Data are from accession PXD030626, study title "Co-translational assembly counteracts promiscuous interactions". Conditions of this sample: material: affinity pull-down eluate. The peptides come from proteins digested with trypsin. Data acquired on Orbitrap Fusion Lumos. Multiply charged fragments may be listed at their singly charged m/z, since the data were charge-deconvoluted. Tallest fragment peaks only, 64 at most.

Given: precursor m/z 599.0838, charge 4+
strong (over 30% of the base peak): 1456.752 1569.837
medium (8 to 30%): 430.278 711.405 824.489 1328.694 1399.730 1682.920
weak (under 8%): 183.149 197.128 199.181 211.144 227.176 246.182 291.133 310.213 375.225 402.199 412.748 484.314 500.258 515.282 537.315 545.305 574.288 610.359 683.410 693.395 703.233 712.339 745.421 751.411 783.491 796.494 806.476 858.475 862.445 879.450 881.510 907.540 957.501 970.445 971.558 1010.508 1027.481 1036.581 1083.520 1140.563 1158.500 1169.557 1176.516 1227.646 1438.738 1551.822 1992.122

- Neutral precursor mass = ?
  2392.306 Da, found by subtracting 1.00728 from the m/z and multiplying the difference by 4.

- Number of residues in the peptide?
  23 amino acid residues.

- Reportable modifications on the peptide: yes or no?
  Yes, namely deamidation on N2.

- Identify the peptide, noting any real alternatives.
  #1 TN[Deamidated]GKPVIIIGATNRPDSLDAALR (good, 95%)

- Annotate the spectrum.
  1456.752  y14
1569.837  y15
711.405  b7
824.489  b8
1399.730  y13
1328.694  y12
430.278  y4
1682.920  y16
1438.738  y14-18
957.501  y9
745.421  y7
683.410  a7
199.181  int II-28
796.494  a8
1551.822  y15-18
1227.646  y11
227.176  int II
693.395  b7-18
545.305  y5
310.213  int PVI
402.199  b4
1992.122  y19
806.476  b8-18
412.748  b8(2+)
197.128  int PV

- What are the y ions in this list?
  y4, y5, y7, y9, y11, y12, y13, y14, y15, y16 and y19.

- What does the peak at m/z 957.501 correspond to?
  The peak at m/z 957.501 belongs to y9, i.e. the last 9 residues (PDSLDAALR), charge 1+.

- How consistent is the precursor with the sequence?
  The m/z should be 599.0841 in theory, so the error is -0.6 ppm.